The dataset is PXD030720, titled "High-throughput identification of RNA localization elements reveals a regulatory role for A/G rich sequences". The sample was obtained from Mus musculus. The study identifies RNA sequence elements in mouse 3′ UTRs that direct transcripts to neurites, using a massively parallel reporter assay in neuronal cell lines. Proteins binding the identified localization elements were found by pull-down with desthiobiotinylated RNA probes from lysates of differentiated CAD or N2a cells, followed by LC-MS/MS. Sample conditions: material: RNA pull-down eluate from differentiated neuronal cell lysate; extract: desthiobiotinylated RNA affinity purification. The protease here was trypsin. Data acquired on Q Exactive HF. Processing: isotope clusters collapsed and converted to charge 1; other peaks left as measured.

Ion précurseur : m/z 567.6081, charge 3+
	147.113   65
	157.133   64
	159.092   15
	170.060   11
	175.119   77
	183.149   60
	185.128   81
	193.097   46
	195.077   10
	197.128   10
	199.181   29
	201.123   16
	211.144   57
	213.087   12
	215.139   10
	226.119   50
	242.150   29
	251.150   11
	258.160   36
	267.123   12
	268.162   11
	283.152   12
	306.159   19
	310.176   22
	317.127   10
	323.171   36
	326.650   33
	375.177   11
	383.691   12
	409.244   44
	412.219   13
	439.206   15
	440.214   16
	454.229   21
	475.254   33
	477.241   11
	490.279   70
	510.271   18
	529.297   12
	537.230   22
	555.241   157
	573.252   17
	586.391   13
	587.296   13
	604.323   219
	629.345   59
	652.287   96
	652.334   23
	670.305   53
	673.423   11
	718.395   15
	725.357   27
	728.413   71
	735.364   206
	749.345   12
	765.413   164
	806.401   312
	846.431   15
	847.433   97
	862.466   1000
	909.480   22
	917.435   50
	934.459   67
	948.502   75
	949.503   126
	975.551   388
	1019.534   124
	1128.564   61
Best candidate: EEKADPPQAMNALMR
Assignment confidence: 0.99
Formula: C70H117N21O24S2
Monoisotopic mass: 1699.8022 Da
Share of listed intensity explained: 34%
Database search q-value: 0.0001
Peak labels: y1 (175.119) | y2 (306.159) | y4 (490.279) | y5 (604.323) | y6 (735.364) | y7 (806.401) | y8 (934.459) | y10 (1128.564) | b5 (573.252) | b6 (670.305) | y5-17 (587.296) | y8-17 (917.435) | b4-18 (440.214) | b5-18 (555.241) | b6-18 (652.287) | b6-18^2 (326.650) | b7-18 (749.345) | b7-18^2 (375.177) | b8-18^2 (439.206) | int. AMN (317.127) | int. PPQ (323.171) | int. KADP (412.219)